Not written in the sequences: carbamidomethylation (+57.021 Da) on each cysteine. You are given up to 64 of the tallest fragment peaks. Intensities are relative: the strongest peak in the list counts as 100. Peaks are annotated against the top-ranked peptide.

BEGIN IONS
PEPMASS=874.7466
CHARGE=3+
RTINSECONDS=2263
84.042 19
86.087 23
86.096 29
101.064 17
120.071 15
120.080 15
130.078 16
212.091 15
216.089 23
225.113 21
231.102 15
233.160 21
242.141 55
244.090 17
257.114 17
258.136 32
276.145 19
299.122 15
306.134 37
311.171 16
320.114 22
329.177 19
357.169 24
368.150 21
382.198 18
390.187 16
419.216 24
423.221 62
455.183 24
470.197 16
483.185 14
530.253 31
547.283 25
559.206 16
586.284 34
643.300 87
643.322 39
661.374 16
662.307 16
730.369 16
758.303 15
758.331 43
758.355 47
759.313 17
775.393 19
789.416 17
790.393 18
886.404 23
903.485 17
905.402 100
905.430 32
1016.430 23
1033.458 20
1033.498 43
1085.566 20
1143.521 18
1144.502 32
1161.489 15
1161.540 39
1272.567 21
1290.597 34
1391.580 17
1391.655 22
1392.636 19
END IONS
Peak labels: y3 (423.221) | y4 (586.284) | y5 (643.300) | y6 (758.331) | y7 (905.402) | y8 (1033.458) | y11 (1391.580) | b3 (329.177) | b5 (547.283) | b7 (789.416) | y8-NH3 (1016.430) | y9-H2O (1143.521) | y9-NH3 (1144.502) | y10-H2O (1272.567) | b3-H2O (311.171) | b5-NH3 (530.253) | b10-H2O (1085.566) | internal FDGY (483.185) | immonium L/I (86.096) | immonium F (120.080)
Leading candidate: LQSAFLENLSQTEQQFDGYFEK
Est. probability: 90%
Alternative assignments: none
Modified residues: none; Bond coverage: 10 of 21; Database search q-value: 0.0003; Observed mass: 2621.218 Da

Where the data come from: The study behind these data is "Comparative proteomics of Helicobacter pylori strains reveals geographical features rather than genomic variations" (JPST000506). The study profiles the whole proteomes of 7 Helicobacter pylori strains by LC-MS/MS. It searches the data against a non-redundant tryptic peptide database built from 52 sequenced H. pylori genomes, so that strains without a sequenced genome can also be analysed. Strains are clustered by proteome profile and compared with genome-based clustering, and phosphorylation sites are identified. Proteolysis was carried out with trypsin.